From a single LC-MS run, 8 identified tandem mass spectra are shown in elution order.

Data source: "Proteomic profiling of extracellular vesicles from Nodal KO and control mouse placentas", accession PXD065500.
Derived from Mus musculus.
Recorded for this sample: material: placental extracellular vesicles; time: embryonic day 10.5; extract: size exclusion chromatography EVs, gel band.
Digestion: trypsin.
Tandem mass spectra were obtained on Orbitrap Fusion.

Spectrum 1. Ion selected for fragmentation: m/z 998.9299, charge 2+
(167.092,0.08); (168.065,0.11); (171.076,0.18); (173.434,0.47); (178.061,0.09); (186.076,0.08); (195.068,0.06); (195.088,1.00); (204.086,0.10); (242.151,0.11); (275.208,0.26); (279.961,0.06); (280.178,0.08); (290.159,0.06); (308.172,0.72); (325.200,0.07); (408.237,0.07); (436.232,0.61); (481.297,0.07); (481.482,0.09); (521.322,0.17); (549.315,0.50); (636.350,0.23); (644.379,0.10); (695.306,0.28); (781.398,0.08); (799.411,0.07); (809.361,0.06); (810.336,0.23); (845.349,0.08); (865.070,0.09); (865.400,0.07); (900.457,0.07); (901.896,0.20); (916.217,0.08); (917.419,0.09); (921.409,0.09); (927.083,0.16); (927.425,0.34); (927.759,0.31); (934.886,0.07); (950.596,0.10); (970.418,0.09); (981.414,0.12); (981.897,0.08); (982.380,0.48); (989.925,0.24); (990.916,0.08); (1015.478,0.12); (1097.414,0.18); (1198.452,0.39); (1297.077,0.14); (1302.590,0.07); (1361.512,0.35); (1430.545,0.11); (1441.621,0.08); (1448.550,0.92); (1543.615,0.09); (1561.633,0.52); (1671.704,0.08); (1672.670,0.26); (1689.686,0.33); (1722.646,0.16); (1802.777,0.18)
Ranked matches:
1) GHIQLSYTDGDDC[+58.0055]GSDKK (0.90)
Interpreted peaks: 275.208: y2; 695.306: y6; 810.336: y7; 982.380: y9; 1097.414: y10; 1198.452: y11; 1361.512: y12; 1448.550: y13; 1561.633: y14; 1689.686: y15; 845.349: y15^2+; 1802.777: y16; 901.896: y16^2+; 970.418: y17^2+; 195.088: b2; 308.172: b3; 436.232: b4; 549.315: b5; 636.350: b6; 799.411: b7; 900.457: b8; 1015.478: b9; 1722.646: b16; 1430.545: y13-18; 1543.615: y14-18; 1672.670: y15-17; 290.159: b3-18; 781.398: b7-18; 167.092: a2; 280.178: a3; 408.237: a4; 521.322: a5; 989.925: parent-18^2+; 242.151: int. IQ

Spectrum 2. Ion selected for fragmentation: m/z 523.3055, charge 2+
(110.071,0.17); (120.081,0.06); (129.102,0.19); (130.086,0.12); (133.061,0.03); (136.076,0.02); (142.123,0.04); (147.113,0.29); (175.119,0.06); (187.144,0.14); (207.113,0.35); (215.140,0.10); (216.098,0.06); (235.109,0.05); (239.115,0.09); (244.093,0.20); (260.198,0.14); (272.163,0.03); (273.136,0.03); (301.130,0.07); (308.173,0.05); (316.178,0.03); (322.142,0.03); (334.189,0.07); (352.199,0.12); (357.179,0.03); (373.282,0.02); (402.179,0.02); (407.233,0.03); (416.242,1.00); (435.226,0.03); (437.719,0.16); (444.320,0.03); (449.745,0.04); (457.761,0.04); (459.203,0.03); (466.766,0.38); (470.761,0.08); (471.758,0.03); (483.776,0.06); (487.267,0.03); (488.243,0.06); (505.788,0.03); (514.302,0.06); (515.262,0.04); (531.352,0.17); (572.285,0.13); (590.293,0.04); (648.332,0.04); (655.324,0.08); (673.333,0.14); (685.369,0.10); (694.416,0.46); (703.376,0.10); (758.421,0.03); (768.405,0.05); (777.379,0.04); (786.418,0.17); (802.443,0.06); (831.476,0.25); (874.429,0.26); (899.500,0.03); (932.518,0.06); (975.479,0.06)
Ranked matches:
1) LTHYSALLK (0.99)
Calculated mass: 1044.5968 Da | Backbone bonds with an ion: 8 of 8
Interpreted peaks: 147.113: y1; 260.198: y2; 373.282: y3; 444.320: y4; 531.352: y5; 694.416: y6; 831.476: y7; 416.242: y7^2+; 932.518: y8; 466.766: y8^2+; 215.140: b2; 352.199: b3; 515.262: b4; 673.333: b6; 786.418: b7; 899.500: b8; 129.102: y1-18; 130.086: y1-17; 407.233: y7-18^2+; 457.761: y8-18^2+; 334.189: b3-18; 655.324: b6-18; 768.405: b7-18; 187.144: a2; 487.267: a4; 758.421: a7; 514.302: parent-18^2+; 239.115: int. TH; 272.163: int. SAL; 273.136: int. HY-28; 301.130: int. HY; 322.142: int. YSA; 402.179: int. THY; 435.226: int. YSAL; 459.203: int. HYSA; 110.071: immonium H; 136.076: immonium Y
Likely co-fragmented peptide: SFDQLTPEESKER (3+, m/z 522.59): 175.119: y1; 235.109: b2; 648.332: y5; 777.379: y6; 874.429: y7; 975.479: y8

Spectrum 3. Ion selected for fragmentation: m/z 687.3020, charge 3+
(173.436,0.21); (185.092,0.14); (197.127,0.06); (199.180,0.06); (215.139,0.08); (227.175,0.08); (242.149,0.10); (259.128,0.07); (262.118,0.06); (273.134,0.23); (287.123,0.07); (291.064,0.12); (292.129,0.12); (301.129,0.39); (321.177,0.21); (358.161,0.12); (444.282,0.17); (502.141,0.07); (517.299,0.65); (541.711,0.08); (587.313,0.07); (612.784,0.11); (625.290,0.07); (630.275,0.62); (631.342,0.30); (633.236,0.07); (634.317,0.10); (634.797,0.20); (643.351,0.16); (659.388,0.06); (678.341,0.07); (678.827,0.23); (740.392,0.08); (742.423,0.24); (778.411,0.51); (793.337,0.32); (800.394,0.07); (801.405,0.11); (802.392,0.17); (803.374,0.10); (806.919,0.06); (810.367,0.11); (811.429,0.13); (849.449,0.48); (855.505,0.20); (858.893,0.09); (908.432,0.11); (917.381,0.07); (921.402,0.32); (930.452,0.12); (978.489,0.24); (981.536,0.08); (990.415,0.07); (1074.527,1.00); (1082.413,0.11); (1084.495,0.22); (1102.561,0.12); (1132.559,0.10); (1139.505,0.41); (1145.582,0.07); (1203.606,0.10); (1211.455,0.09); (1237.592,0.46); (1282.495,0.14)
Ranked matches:
1) KEDAGEYQC[+58.0055]EAFNPVSSK (0.90)
Interpreted peaks: 321.177: y3; 517.299: y5; 631.342: y6; 778.411: y7; 849.449: y8; 978.489: y9; 1139.505: y10; 630.275: b6; 793.337: b7; 921.402: b8; 1082.413: b9; 541.711: b9^2+; 1211.455: b10; 1282.495: b11; 633.236: b11-17^2+

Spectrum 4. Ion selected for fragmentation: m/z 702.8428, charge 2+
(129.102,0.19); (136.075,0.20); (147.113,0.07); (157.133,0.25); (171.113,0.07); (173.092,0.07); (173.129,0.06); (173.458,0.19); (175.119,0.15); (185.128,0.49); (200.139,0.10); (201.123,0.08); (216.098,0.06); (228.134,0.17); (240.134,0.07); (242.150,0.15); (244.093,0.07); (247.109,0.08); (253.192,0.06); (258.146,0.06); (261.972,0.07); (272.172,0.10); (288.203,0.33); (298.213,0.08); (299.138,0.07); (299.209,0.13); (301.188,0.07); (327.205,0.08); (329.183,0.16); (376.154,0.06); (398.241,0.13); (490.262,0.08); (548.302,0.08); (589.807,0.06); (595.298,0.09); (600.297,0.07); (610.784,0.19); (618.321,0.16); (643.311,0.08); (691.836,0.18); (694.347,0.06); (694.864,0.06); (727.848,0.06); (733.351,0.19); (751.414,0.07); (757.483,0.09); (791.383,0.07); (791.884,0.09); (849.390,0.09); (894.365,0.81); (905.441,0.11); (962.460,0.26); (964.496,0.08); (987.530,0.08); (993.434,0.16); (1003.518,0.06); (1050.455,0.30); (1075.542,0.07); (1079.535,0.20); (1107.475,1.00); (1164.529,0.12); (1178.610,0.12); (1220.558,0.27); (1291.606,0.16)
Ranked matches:
1) IALGGVC[+58.0055]DQSDIR (0.90)
Interpreted peaks: 175.119: y1; 288.203: y2; 490.262: y4; 618.321: y5; 733.351: y6; 894.365: y7; 993.434: y8; 1050.455: y9; 1107.475: y10; 1220.558: y11; 610.784: y11^2+; 1291.606: y12; 185.128: b2; 298.213: b3; 157.133: a2; 171.113: int. LG; 216.098: int. QS; 228.134: int. LGG; 242.150: int. ALG; 244.093: int. DQ; 327.205: int. LGGV

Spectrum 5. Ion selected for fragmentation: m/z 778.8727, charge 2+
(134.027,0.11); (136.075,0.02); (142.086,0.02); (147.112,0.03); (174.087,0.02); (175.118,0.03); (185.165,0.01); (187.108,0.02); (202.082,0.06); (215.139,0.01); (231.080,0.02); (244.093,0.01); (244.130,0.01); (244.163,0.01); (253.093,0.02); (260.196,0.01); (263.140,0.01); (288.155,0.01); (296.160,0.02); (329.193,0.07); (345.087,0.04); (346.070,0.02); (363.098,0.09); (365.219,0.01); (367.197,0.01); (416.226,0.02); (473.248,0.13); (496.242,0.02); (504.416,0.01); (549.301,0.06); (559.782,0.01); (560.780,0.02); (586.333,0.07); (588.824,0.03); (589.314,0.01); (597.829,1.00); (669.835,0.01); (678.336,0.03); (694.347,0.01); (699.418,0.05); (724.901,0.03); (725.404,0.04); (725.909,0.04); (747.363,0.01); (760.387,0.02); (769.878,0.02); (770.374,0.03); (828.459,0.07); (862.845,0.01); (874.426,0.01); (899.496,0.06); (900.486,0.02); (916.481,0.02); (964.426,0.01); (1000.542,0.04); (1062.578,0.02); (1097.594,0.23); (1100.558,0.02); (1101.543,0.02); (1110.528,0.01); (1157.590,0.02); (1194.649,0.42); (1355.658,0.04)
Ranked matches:
1) NSC[+58.0055]PPTAELLGSPGR (0.90)
Interpreted peaks: 175.118: y1; 329.193: y3; 416.226: y4; 473.248: y5; 586.333: y6; 699.418: y7; 828.459: y8; 899.496: y9; 1000.542: y10; 1097.594: y11; 549.301: y11^2+; 1194.649: y12; 597.829: y12^2+; 1355.658: y13; 678.336: y13^2+; 202.082: b2; 363.098: b3; 588.824: y12-18^2+; 589.314: y12-17^2+; 345.087: b3-18; 346.070: b3-17; 174.087: a2; 296.160: int. PPT; 367.197: int. PPTA; 496.242: int. PPTAE; 900.486: y9 M+1

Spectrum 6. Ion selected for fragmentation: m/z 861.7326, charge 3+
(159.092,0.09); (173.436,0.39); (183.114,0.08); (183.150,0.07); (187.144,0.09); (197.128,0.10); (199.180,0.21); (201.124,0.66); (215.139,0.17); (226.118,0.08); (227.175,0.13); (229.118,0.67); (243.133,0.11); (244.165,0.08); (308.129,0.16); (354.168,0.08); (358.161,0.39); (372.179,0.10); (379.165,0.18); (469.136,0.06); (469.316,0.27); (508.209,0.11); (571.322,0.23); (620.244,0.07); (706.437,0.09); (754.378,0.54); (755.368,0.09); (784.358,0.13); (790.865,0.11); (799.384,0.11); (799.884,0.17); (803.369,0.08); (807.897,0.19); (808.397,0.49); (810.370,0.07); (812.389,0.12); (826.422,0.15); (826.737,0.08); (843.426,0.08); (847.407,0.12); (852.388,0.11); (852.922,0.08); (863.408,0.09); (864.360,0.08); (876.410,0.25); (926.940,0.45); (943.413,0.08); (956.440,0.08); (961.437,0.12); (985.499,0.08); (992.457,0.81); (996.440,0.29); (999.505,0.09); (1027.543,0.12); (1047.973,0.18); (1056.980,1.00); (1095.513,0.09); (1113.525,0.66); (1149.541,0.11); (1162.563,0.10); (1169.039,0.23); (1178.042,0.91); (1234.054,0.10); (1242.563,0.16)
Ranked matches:
1) VEELEMTEDIRLEPDLYEAC[+58.0055]K (0.90)
Interpreted peaks: 308.129: y2; 379.165: y3; 508.209: y4; 784.358: y6; 996.440: y8; 754.378: y12^2+; 876.410: y14^2+; 926.940: y15^2+; 992.457: y16^2+; 1056.980: y17^2+; 1113.525: y18^2+; 1178.042: y19^2+; 1242.563: y20^2+; 229.118: b2; 358.161: b3; 1047.973: y17-18^2+; 1169.039: y19-18^2+; 1234.054: y20-17^2+; 943.413: b8-18; 201.124: a2; 215.139: int. EL-28; 243.133: int. EL; 354.168: int. EEL-18; 372.179: int. EEL

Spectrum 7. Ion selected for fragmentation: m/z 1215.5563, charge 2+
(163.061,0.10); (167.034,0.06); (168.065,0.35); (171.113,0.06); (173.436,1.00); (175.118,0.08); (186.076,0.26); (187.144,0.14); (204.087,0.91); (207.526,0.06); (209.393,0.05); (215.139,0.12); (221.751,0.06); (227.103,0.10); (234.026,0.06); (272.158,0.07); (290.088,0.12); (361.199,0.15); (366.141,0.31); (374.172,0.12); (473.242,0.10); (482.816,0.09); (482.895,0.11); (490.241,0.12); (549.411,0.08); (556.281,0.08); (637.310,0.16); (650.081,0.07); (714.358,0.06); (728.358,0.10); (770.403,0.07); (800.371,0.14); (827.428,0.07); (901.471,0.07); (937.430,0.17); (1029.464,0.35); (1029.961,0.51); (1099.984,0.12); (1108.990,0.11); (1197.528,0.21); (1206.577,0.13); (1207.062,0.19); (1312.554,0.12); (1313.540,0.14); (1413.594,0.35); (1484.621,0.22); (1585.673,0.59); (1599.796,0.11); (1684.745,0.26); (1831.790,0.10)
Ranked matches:
1) TLGTPEFVTATDC[+58.0055]VHYFEWR (0.90)
Interpreted peaks: 175.118: y1; 361.199: y2; 490.241: y3; 637.310: y4; 800.371: y5; 937.430: y6; 1197.528: y8; 1312.554: y9; 1413.594: y10; 1484.621: y11; 1585.673: y12; 1684.745: y13; 1831.790: y14; 1029.464: y16^2+; 215.139: b2; 272.158: b3; 1099.984: y18-17^2+; 728.358: b7-18; 827.428: b8-18; 187.144: a2; 1207.062: parent-17^2+; 171.113: int. LG; 227.103: int. PE; 374.172: int. PEF; 473.242: int. PEFV; 1029.961: y16^2+ M+1; 1313.540: y9 M+1

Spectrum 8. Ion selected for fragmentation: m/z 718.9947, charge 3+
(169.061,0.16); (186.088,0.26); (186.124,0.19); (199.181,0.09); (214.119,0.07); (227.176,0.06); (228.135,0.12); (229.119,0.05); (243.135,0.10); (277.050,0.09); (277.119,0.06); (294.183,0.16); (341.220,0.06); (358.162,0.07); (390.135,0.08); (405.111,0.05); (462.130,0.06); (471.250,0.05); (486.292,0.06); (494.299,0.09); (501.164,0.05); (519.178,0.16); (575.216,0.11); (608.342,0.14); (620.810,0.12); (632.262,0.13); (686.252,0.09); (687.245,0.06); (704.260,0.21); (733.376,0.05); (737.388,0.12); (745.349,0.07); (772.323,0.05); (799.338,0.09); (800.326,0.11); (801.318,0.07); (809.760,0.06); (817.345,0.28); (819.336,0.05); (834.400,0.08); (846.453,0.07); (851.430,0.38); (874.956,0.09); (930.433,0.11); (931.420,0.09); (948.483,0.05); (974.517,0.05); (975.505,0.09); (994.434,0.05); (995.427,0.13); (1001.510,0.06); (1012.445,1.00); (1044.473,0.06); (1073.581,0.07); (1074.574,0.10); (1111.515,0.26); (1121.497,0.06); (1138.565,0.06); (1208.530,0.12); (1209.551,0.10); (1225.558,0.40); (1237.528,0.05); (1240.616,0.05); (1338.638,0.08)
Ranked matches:
1) GQC[+58.0055]DLELINVC[+58.0055]NENSLFK (0.90)
Interpreted peaks: 294.183: y2; 494.299: y4; 608.342: y5; 737.388: y6; 851.430: y7; 1012.445: y8; 1111.515: y9; 1225.558: y10; 1338.638: y11; 186.088: b2; 462.130: b4; 575.216: b5; 704.260: b6; 817.345: b7; 930.433: b8; 1044.473: b9; 834.400: y7-17; 994.434: y8-18; 995.427: y8-17; 1208.530: y10-17; 169.061: b2-17; 686.252: b6-18; 799.338: b7-18; 186.124: int. NV-28; 199.181: int. LI-28; 214.119: int. NV; 227.176: int. LI; 228.135: int. IN; 229.119: int. DL; 243.135: int. LE; 277.050: int. C[+58.0055]D; 341.220: int. LIN; 358.162: int. DLE; 390.135: int. C[+58.0055]DL; 405.111: int. QC[+58.0055]D; 471.250: int. DLEL; 519.178: int. C[+58.0055]DLE; 687.245: b6-18 M+1; 1209.551: y10-17 M+1